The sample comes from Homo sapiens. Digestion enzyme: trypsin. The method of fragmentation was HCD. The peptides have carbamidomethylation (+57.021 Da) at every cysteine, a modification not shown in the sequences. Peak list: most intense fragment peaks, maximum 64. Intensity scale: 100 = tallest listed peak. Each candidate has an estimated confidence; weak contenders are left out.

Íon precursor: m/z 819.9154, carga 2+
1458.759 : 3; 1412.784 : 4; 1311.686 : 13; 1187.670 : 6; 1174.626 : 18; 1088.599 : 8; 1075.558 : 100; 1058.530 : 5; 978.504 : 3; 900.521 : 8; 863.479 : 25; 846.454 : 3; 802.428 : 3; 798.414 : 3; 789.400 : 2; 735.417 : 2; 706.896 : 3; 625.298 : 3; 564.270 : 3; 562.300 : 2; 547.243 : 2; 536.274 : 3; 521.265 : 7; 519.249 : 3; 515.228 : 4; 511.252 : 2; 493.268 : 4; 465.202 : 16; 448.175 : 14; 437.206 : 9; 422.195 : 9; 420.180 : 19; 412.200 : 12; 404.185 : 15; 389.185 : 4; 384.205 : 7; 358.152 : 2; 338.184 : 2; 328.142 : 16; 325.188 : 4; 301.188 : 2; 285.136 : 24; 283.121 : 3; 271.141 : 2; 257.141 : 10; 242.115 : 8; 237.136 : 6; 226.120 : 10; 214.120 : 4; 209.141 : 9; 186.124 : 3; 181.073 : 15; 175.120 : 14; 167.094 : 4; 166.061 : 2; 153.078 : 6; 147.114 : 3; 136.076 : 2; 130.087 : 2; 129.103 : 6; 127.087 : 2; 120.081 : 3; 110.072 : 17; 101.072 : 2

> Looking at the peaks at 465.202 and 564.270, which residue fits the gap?
Taking the difference yields 99.068, in agreement with valine (V), residue mass 99.068.

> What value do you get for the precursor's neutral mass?
1637.816 Da, found by subtracting 1.00728 from the m/z and multiplying the difference by 2.

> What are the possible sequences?
1) [Carbamyl]-HFHVPDQGINIYR (99%)

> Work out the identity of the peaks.
1075.558 = y9+ | 863.479 = y7+ | 285.136 = internal FH | 1174.626 = y10+ | 110.072 = Imm-H | 328.142 = b2+ | 465.202 = b3+ | 181.073 = b1+ | 175.120 = y1+ | 1311.686 = y11+ | 257.141 = internal FH-CO | 437.206 = a3+ | 209.141 = internal HV-CO | 384.205 = internal FHV | 237.136 = internal HV | 153.078 = a1+ | 1058.530 = y9-NH3+ | 564.270 = b4+ | 120.081 = Imm-F | 978.504 = y8+ | 625.298 = internal PDQGIN | 1458.759 = y12+ | 536.274 = a4+ | 846.454 = y7-NH3+ | 136.076 = Imm-Y | 735.417 = y6+ | 101.072 = Imm-Q | 338.184 = y2+ | 511.252 = internal PDQGI